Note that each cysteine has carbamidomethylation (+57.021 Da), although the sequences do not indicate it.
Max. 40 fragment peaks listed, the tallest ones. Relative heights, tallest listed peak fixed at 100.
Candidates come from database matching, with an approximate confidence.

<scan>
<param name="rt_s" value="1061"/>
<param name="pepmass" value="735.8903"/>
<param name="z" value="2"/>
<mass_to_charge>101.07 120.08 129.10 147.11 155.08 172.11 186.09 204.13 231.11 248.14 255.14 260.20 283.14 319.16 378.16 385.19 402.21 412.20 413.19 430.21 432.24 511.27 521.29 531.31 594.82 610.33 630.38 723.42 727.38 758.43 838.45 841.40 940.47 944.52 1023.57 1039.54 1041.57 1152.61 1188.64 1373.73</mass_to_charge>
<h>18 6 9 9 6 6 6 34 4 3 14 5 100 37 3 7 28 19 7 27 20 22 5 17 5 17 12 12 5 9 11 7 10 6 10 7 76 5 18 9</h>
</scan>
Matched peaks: y1 +K = 147.11, y2 +G = 204.13, y3 +N[Deamidated] = 319.16, y4 +L = 432.24, y5 +V = 531.31, y6 +V = 630.38, y7 +Q = 758.43, y8 +W = 944.52, y9 +P = 1041.57, y9++ = 521.29, y10 +F = 1188.64, y10++ = 594.82, y12 +GQ = 1373.73, b2 +PG = 155.08, b3 +Q = 283.14, b4 +F = 430.21, b7 +PWQ = 841.40, b8 +V = 940.47, b9 +V = 1039.54, b10 +L = 1152.61, y1-H2O = 129.10, b4-H2O = 412.20, b4-NH3 = 413.19, a3 = 255.14, a4 = 402.21, p-NH3++ = 727.38, GQ internal = 186.09, PWQV internal = 511.27, PWQVV internal = 610.33, PWQVVL internal = 723.42, immonium Q = 101.07, immonium F = 120.08
Suggested sequence: PGQFPWQVVLN[Deamidated]GK
Reliability: 99%
Molecular formula: C70H103N17O18 | Theoretical neutral mass: 1469.7667 Da | Precursor error: -0.4 ppm | Protein: Coagulation factor IX (F9, P00740) | Residues: 235-247 | Organism: Homo sapiens | Measured neutral mass: 1469.766 Da | Order not fixed by the main ion series: none

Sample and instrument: Sample: Homo sapiens. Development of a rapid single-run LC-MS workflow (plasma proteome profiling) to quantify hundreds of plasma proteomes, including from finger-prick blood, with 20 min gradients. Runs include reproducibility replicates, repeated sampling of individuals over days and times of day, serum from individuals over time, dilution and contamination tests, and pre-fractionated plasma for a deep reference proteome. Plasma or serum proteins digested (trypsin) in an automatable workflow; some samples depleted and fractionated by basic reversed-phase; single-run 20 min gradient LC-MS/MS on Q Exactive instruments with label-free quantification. Peptides were produced with trypsin as the protease. Fragmentation was done with HCD.